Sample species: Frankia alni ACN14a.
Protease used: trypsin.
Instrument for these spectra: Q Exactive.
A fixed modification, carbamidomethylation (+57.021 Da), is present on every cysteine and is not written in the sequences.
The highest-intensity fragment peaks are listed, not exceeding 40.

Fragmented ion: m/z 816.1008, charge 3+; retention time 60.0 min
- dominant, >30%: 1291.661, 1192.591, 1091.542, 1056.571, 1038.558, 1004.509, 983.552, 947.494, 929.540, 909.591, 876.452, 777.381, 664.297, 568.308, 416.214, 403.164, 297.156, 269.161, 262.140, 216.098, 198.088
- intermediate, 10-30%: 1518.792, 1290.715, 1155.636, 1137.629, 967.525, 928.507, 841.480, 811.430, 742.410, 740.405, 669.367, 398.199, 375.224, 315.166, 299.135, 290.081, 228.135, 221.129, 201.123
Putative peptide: GGTVTGLTAAVGAVVTSGAVLCEIKD
ID confidence: secure, 99%
Molecular formula: C104H180N28O37S | Theoretical neutral mass: 2445.2785 Da | Precursor mass error: +0.8 ppm | Matched intensity: 78% | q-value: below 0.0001 | From protein: biotin carboxylase (accC, Q0RRE8) | Residues: 561-586 | Organism: Frankia alni | Order not fixed by the main ion series: G1-T3, G6-V11, G12-A13, C22-E23, K25-D26
What each peak is: 198.088 b3-H2O+; 201.123 internal TV; 216.098 b3+; 228.135 internal AVG; 262.140 y2+; 290.081 internal CE; 297.156 b4-H2O+; 315.166 b4+; 375.224 y3+; 398.199 b5-H2O+; 403.164 internal LCE; 416.214 b5+; 568.308 b7-H2O+; 664.297 y5+; 777.381 y6+; 811.430 b10-H2O+; 876.452 y7+; 928.507 b11+; 947.494 y8+; 967.525 b12-H2O+; 1004.509 y9+; 1038.558 b13-H2O+; 1056.571 b13+; 1091.542 y10+; 1137.629 b14-H2O+; 1155.636 b14+; 1192.591 y11+; 1291.661 y12+; 1518.792 y15+